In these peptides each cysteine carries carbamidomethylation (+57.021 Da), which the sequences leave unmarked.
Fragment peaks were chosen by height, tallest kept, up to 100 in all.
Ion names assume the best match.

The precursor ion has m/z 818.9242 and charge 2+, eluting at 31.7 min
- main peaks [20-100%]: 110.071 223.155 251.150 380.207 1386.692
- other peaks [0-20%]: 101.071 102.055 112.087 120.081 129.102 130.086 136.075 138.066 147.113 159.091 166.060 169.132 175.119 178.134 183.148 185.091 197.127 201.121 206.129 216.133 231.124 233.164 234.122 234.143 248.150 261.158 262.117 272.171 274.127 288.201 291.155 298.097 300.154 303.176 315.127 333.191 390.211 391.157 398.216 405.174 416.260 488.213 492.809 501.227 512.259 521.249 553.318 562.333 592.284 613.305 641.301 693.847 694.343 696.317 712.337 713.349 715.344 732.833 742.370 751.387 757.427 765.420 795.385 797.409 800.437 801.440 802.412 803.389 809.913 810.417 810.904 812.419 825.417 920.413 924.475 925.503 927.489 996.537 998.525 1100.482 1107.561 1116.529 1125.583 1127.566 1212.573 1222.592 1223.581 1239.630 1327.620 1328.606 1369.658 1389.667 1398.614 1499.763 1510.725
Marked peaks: y1+ = 175.119 | y2+ = 288.201 | y3+ = 416.260 | y4+ = 553.318 | y5+ = 713.349 | y6+ = 812.419 | y7+ = 925.503 | y8+ = 996.537 | y9+ = 1125.583 | y10+ = 1239.630 | y11+ = 1386.692 | y11++ = 693.847 | y12+ = 1499.763 | b2+ = 251.150 | b3+ = 398.216 | b4+ = 512.259 | b5+ = 641.301 | b6+ = 712.337 | b7+ = 825.417 | y5-NH3+ = 696.317 | y6-NH3+ = 795.385 | y9-H2O+ = 1107.561 | y10-NH3+ = 1222.592 | y11-NH3+ = 1369.658 | b3-H2O+ = 380.207 | a2+ = 223.155 | a5+ = 613.305 | prec-H2O++ = 809.913 | prec-NH3++ = 810.417 | int. IF-CO = 233.164 | int. FN-CO = 234.122 | int. IF = 261.158 | int. FN = 262.117 | int. CH = 298.097 | int. NEA = 315.127 | int. FNE = 391.157 | immonium Q = 101.071 | immonium E = 102.055 | immonium H = 110.071 | immonium R-NH3 = 112.087 | immonium F = 120.081 | y11++ isotope = 694.343
Peptide: HIFNEALVCHQIR (99%)
PTMs: only the fixed ones | Calculated monoisotopic mass: 1635.8304 Da | Cleavages seen: 12 of 12 | Precursor neutral mass: 1635.834 Da | Order taken from the database: none

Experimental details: Sample from Homo sapiens. The technique used to fragment the peptides was HCD.